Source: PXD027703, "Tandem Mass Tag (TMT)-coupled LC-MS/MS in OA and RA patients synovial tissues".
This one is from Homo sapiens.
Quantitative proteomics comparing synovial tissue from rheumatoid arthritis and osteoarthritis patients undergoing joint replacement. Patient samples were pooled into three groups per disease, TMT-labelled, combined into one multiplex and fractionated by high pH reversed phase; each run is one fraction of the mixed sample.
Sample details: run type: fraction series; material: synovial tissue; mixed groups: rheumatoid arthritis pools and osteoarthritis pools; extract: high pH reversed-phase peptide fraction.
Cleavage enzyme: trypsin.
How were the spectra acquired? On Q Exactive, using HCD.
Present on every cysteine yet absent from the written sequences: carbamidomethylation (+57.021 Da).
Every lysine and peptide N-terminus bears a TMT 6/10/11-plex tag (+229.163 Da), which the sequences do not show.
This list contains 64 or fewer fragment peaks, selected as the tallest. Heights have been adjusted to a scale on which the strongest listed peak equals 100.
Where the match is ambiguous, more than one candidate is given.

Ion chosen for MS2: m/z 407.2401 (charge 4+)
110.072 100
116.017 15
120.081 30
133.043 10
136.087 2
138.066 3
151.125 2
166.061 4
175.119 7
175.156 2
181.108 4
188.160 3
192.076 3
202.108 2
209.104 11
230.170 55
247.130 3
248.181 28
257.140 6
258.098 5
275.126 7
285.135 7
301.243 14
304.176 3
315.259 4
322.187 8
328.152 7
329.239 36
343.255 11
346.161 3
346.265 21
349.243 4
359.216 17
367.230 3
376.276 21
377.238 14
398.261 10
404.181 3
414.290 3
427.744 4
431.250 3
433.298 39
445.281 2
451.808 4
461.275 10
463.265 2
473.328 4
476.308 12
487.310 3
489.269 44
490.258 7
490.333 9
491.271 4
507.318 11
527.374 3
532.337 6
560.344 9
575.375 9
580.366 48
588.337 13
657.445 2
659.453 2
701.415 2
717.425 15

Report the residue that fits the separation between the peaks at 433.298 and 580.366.
Here the gap is 147.068, a match for phenylalanine (F) with its residue mass of 147.068.

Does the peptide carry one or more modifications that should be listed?
Nope.

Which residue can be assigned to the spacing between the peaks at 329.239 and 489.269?
Here the gap is 160.030, a match for cysteine (C) with carbamidomethylation with its residue mass of 160.031.

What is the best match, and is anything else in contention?
VCVLAHHFGK, 99%

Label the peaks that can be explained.
- Imm-H, 110.07
- Imm-F, 120.08
- Imm-C(cam), 133.04
- AH-CO internal, 181.11
- AH internal, 209.10
- whole tag, 230.17
- HH-CO internal, 247.13
- HF-CO internal, 257.14
- HH internal, 275.13
- HF internal, 285.14
- a1, 301.24
- LAH internal, 322.19
- b1, 329.24
- AHH internal, 346.16
- y4²⁺, 359.22
- y1, 376.28
- y5²⁺, 427.74
- y2, 433.30
- a2, 461.28
- y6²⁺, 463.27
- b2, 489.27
- a3, 560.34
- y3, 580.37
- b3, 588.34
- b4, 701.42
- y4, 717.43

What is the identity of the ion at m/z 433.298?
The annotation at m/z 433.298 is y2, which stands for the last 2 residues (GK), charge 1+.

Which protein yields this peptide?
Hemoglobin subunit beta (HBB, P68871), residues 112 to 121.

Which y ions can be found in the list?
y1, y2, y3, y4, y5 and y6.

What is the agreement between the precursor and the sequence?
The calculated value is m/z 407.2392, and the resulting error is +2.2 ppm.